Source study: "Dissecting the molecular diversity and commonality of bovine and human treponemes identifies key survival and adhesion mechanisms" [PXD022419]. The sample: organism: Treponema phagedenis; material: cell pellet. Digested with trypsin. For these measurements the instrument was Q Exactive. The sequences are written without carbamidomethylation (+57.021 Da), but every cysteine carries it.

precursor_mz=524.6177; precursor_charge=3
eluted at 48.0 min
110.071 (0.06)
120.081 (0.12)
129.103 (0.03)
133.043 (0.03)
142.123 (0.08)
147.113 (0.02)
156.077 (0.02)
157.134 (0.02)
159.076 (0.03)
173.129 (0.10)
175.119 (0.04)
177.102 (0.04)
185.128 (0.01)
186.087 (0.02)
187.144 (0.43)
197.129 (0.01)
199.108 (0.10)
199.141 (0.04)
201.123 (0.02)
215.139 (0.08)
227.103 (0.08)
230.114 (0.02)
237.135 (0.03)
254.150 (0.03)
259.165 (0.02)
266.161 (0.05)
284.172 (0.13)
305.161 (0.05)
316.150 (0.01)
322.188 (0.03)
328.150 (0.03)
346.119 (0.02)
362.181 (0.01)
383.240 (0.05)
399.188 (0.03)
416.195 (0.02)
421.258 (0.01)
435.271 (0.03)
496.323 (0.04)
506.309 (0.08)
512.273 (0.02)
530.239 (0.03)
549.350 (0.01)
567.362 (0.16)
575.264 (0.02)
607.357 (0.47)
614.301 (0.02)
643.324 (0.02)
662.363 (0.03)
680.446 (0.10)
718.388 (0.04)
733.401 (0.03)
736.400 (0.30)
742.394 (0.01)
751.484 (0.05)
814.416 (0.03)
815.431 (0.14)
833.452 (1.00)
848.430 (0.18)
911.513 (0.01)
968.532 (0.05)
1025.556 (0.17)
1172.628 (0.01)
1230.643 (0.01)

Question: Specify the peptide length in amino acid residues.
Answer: 16 residues long.

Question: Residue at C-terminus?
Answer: That is lysine (K).

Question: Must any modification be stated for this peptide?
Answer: No reportable modification.

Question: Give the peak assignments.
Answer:
ion	m/z
imm H	110.071
imm F	120.081
y1-18	129.103
imm C(cam)	133.043
y1	147.113
int(GAG)	186.087
a2	187.144
b2-18	197.129
b2	215.139
int(TGA)	230.114
b3-18	254.150
y2-18	266.161
y2	284.172
int(GGCA)	346.119
y3	383.240
int(CAIA)	416.195
int(ALVH)	421.258
y4	496.323
y5	567.362
b8-18	643.324
y6	680.446
y7	751.484
y8	911.513
y9	968.532
y10	1025.556
y11	1172.628

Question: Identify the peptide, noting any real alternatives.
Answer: ITGAGFGGCAIALVHK, probability 99%
Probable co-eluting peptide: TIPETAIFR, 2+, precursor 524.30. Ions: y1 175.119, y2 322.188, y3 435.271, y4 506.309, y5 607.357, y6 736.400, y7 833.452